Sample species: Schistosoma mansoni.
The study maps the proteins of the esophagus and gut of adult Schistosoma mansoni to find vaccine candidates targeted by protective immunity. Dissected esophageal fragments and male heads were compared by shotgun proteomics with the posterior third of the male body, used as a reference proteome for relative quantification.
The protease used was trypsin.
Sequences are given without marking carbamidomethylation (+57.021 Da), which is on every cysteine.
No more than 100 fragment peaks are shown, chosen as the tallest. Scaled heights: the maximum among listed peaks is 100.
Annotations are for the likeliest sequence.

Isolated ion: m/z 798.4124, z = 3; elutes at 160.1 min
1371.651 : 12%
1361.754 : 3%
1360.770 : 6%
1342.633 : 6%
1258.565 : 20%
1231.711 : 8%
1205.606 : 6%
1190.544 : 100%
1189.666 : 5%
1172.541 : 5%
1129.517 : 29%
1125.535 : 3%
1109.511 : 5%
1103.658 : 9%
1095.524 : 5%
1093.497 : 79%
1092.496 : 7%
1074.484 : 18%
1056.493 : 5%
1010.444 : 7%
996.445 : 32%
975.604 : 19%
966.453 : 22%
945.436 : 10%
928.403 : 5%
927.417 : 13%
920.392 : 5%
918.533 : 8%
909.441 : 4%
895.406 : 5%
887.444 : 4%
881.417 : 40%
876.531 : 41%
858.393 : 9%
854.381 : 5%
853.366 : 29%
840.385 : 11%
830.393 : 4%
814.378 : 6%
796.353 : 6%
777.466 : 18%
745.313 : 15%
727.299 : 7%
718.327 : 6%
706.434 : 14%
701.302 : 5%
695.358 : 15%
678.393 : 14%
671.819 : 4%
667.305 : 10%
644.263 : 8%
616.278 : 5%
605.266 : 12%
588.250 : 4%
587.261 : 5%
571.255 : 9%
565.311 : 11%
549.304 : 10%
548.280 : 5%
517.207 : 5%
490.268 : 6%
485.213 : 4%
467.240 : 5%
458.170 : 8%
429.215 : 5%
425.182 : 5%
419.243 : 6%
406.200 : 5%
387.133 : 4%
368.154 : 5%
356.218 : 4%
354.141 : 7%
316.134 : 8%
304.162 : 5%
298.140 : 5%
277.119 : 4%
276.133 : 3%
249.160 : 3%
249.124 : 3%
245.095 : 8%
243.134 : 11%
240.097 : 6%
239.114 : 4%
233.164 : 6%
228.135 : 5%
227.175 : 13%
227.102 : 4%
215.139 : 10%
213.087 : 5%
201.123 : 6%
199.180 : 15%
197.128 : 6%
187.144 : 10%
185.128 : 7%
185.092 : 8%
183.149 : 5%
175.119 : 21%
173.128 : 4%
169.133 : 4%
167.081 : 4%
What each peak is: 175.119 is y1 +R | 565.311 is y5 | 678.393 is y6 +I | 777.466 is y7 +V | 876.531 is y8 +V | 975.604 is y9 +V | 1103.658 is y10 +Q | 1231.711 is y11 +Q | 1360.770 is y12 +E | 605.266 is b5 | 920.392 is b8 +PM[Oxidation]A | 548.280 is y5-NH3 | 354.141 is b3-NH3 | 517.207 is b4-NH3 | 587.261 is b5-H2O
First choice: QNQYAPM[Oxidation]AIEQQVVVIYAGVR [probable]
Modified residues: oxidation on M7
Chemical formula: C106H169N29O32S
Monoisotopic mass: 2392.2209 Da
Share of listed intensity explained: 18%
Source protein: ATP synthase subunit alpha (G4VLJ0)
Position in protein: 465-485
Neutral mass: 2392.215 Da
Residues whose order the peaks leave open: Q1-A5, P6-A8, Y17-V20
Probable co-eluting peptide: FETEHTISFIPPDGEFELMR, charge 3, m/z 799.05; its peaks: 277.119 is b2 | 419.243 is y3 | 695.358 is y5 | 745.313 is b6 | 881.417 is y7 | 945.436 is b8 | 996.445 is y8 | 1092.496 is b9 | 1093.497 is y9